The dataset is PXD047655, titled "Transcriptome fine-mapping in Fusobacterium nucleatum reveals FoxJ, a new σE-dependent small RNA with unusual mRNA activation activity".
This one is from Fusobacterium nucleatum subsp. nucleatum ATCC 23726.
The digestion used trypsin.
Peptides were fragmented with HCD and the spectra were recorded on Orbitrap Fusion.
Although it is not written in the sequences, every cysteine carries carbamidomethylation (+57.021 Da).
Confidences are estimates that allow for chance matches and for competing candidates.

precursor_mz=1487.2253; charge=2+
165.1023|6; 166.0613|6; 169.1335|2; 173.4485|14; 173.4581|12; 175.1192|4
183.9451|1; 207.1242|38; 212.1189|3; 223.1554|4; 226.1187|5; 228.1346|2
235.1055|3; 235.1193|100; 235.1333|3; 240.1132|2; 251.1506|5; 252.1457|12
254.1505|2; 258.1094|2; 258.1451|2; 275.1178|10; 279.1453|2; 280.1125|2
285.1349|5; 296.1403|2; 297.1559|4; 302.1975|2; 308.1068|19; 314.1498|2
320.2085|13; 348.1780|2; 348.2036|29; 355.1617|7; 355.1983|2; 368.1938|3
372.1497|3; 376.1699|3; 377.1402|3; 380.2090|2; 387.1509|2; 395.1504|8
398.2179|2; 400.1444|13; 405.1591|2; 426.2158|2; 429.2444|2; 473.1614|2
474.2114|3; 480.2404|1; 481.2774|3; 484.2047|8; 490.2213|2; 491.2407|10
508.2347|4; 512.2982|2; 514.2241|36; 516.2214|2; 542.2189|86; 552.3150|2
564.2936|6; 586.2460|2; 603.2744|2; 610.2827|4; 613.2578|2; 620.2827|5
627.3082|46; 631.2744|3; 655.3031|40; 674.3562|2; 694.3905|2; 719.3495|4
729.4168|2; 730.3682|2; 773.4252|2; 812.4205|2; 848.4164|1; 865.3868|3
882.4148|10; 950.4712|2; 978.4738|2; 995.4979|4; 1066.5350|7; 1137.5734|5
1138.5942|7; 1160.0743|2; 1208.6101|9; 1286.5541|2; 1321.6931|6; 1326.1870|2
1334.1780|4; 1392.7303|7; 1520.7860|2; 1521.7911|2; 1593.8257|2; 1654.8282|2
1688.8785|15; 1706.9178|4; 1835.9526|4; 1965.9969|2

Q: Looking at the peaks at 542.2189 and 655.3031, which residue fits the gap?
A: Observed difference: 113.0842. Matching residue: leucine or isoleucine (L/I). Residue mass: 113.0841.

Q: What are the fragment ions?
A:
175.1192 → y1
280.1125 → a2
297.1559 → int(PAQ)
308.1068 → b2
348.2036 → int(PHI)
355.1617 → int(PQE)
368.1938 → int(PAQA)
387.1509 → b3-H2O
395.1504 → int(CPH)
405.1591 → b3
474.2114 → y4-NH3
481.2774 → int(PAQAL)
484.2047 → int(PQEE)
491.2407 → y4
508.2347 → int(CPHI)
514.2241 → a4
542.2189 → b4
552.3150 → int(PAQALA)
620.2827 → y5
627.3082 → a5
631.2744 → int(PQEEF)
655.3031 → b5
719.3495 → y6
865.3868 → y7-NH3
882.4148 → y7
978.4738 → y8-NH3
995.4979 → y8
1066.5350 → y9
1137.5734 → y10
1160.0743 → y21++
1208.6101 → y11
1321.6931 → y12
1392.7303 → y13
1520.7860 → y14
1521.7911 → y14 iso1
1688.8785 → y16
1835.9526 → y17

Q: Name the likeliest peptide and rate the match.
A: FCPHIPQEEFPAQALAAAIYVECGVR (confident, 99%)

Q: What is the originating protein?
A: Tyrosine phenol-lyase (tpl, Q8RHM6), residues 355 to 380.

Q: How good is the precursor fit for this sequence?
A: +1.6 ppm, based on a calculated m/z of 1487.2229.